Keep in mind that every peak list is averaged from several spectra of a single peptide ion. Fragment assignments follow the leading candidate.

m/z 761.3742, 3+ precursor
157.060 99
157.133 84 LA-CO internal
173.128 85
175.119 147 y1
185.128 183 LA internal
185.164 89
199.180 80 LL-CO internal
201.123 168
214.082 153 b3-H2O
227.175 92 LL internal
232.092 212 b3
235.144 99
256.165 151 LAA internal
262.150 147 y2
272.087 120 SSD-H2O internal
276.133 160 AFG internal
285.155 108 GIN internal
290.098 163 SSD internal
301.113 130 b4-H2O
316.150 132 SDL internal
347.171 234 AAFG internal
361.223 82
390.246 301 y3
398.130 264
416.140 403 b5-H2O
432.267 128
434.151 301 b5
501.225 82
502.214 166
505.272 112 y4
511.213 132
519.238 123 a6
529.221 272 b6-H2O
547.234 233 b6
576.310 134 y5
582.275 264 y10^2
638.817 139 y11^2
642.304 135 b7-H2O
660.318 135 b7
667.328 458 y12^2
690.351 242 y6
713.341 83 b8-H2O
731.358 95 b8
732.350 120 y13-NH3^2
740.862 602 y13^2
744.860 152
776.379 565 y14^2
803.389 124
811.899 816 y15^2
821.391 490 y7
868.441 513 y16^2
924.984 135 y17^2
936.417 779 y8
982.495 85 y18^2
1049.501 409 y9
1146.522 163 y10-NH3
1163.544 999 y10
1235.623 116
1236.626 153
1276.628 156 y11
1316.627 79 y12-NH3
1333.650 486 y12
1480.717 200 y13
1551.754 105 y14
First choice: SGSSDLLAAFGINLDMNADKSR, probability 99%
Modifications: none
Molecular formula: C95H156N28O35S
Calculated monoisotopic mass: 2281.1009 Da
Cleavages seen: 19 of 21
Protein's organism: Escherichia coli

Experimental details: Sample from Escherichia coli. Fragmentation = HCD.